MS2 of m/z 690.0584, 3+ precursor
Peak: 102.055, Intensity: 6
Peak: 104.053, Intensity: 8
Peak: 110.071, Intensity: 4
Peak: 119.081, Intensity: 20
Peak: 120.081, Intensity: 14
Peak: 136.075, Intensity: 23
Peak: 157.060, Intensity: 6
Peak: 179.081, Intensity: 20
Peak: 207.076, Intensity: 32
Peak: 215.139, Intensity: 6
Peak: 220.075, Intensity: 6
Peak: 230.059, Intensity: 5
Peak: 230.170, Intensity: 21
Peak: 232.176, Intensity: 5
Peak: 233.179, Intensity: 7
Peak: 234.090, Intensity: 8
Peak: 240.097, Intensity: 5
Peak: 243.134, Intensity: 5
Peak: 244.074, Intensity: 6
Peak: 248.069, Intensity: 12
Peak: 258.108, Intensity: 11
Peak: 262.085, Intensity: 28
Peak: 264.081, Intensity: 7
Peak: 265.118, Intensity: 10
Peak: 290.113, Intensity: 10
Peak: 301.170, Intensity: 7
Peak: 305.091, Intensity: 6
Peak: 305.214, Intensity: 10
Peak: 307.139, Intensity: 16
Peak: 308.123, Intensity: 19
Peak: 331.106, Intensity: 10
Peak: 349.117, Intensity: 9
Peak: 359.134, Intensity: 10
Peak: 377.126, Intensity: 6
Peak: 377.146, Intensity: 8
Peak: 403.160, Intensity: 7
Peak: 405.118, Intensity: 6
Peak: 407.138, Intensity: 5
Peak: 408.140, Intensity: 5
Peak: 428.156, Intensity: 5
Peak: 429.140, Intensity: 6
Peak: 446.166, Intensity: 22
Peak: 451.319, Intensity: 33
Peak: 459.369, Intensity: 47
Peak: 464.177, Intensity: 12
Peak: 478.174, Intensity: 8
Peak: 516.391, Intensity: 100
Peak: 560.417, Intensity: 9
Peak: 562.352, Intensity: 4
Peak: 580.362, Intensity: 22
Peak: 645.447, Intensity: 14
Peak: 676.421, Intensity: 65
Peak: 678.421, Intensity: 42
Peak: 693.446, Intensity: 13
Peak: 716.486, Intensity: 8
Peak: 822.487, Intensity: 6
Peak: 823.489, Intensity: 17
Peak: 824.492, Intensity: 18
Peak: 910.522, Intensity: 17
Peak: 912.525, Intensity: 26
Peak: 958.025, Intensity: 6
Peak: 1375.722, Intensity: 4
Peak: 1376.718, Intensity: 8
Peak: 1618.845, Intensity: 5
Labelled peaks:
m/z 451.319: y1
m/z 580.362: y2
m/z 693.446: y3
m/z 822.487: y4
m/z 1375.722: b9
m/z 562.352: y2-H2O
m/z 676.421: y3-NH3
m/z 102.055: immonium E
m/z 104.053: immonium M
m/z 305.214: intact tag
Hits:
#1 [+304.2071]-VRPSEEMLELEK[+304.2071], fairly confident
Calculated mass: 2067.1531 Da
Error: +0.1 ppm
Intensity explained: 19%
Cleavages seen: 4 of 11
Observed mass: 2067.153 Da
Stretches of unproven order: V1-L8

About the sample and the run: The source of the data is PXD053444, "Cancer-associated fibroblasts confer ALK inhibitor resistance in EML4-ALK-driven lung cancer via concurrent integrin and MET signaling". The sample was sourced from Homo sapiens. Recorded for this sample: run type: fraction series; extract: whole proteome (no phospho-enrichment); tmt channels: vehicle (DMSO) or ALK inhibitor (AL1), monoculture or coculture with fibroblasts, 4 replicates each; fraction: 11. Proteolytic enzyme: trypsin. Data were collected with HCD fragmentation on Q Exactive.